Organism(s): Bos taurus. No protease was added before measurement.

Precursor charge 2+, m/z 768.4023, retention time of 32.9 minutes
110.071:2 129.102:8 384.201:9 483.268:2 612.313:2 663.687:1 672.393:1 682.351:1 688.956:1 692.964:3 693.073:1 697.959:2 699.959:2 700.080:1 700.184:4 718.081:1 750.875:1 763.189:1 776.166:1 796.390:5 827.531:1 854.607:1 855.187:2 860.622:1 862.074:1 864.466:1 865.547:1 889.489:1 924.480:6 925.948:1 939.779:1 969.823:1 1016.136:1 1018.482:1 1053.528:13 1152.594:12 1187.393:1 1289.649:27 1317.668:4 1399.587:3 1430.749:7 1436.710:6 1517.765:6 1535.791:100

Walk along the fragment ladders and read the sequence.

The precursor has m/z 768.4023 and charge 2+, which gives a neutral mass of 1534.790 Da.

y series, C-terminal end first, starting from the mass of water plus a proton (19.018):
y? 682.351: +663.333 = a gap, not read here
y? 796.390: +114.039 = N
y? 924.480: +128.090 = K
y? 1053.528: +129.048 = E
y? 1152.594: +99.066 = V
y? 1289.649: +137.055 = H
y? 1436.710: +147.061 = F
Subtract the last y ion from the whole peptide (MH+): 99.09 = V

b ladder as read from the N-terminus, with a proton (1.007) as the base:
b? 384.201: +383.194 = a gap, not read here
b? 483.268: +99.067 = V
b? 612.313: +129.045 = E
b? 1317.668: +705.355 = a gap, not read here
b? 1430.749: +113.081 = L/I
Going from the last b ion to the whole peptide (MH+ minus water): 87.04 = S

b 1317.668 plus y 682.351 differs from the neutral mass plus two protons by 463.21 = a gap, not read here

Partial sequence: VFHVEKN[gap 463.21]LS. Read L as L or I.

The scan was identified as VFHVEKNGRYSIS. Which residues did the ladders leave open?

463.21 Da is GRYS, whose residues add up to 463.218.
Peptide mass: 1534.789 Da (calculated).

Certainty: 0.99
Fragment ions:
682.35	y6
796.39	y7
924.48	y8
1053.53	y9
1152.59	y10
1289.65	y11
1436.71	y12
384.20	b3
483.27	b4
612.31	b5
1317.67	b11
1430.75	b12
1535.79	precursor
110.07	imm(H)